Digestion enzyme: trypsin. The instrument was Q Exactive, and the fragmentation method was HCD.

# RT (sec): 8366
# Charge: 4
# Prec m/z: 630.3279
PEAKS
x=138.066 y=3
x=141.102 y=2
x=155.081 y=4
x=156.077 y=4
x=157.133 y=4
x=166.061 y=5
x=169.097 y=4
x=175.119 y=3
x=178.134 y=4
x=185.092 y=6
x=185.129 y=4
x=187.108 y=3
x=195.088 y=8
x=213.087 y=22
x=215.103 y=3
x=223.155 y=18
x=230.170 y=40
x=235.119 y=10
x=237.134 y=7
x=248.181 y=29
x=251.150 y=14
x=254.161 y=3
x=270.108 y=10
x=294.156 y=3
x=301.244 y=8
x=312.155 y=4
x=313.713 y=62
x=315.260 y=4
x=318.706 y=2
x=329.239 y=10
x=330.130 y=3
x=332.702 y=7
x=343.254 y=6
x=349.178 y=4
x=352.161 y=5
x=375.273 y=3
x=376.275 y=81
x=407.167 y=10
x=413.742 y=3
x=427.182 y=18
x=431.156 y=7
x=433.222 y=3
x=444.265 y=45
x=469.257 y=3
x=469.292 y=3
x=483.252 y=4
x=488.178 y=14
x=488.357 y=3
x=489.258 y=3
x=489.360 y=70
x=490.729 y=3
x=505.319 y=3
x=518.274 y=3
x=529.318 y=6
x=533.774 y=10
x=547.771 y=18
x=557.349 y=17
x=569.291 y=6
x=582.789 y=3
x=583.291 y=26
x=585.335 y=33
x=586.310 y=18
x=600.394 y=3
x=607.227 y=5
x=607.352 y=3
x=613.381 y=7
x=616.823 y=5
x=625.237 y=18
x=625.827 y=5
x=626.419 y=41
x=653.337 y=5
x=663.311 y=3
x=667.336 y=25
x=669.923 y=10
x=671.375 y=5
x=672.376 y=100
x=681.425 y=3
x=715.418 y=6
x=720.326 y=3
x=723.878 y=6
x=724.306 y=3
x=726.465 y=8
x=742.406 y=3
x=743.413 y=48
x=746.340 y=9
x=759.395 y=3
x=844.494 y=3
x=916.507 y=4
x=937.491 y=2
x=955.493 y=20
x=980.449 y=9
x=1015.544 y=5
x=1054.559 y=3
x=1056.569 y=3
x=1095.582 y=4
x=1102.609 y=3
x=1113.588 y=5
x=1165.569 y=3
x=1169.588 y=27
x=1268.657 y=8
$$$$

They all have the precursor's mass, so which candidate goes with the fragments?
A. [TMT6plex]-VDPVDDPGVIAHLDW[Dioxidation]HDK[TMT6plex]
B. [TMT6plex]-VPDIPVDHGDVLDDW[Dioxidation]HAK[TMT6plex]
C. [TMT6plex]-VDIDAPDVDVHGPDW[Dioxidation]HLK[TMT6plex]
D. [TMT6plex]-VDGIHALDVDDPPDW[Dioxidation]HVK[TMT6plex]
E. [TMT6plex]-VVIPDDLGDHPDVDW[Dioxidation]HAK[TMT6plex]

It's C: [TMT6plex]-VDIDAPDVDVHGPDW[Dioxidation]HLK[TMT6plex].

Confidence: high, 90%
Assigned peaks: {"internal AP-CO": 141.10, "internal GP": 155.08, "internal AP": 169.10, "internal PD-CO": 185.09, "internal DV-CO": 187.11, "internal HG": 195.09, "internal PD": 213.09, "internal DV": 215.10, "internal HL-CO": 223.16, "intact tag": 230.17, "internal VH": 237.13, "internal HL": 251.15, "internal GPD": 270.11, "internal VHG": 294.16, "a1": 301.24, "internal PDV": 312.16, "y3++": 313.71, "b1": 329.24, "internal DVD": 330.13, "internal DVH": 352.16, "y1": 376.28, "internal HGPD": 407.17, "internal PDVD": 427.18, "internal PDW[Dioxidation]": 431.16, "b2": 444.27, "internal GPDW[Dioxidation]": 488.18, "y2": 489.36, "b3": 557.35, "y8-H2O++": 616.82, "y8++": 625.83, "y3": 626.42, "internal PDVDVH": 663.31, "b4": 672.38, "a5": 715.42, "b5": 743.41, "y4": 844.49, "b7-H2O": 937.49, "b7": 955.49, "b8": 1054.56, "y6": 1056.57, "y7-H2O": 1095.58, "y7": 1113.59, "b9": 1169.59, "b10": 1268.66}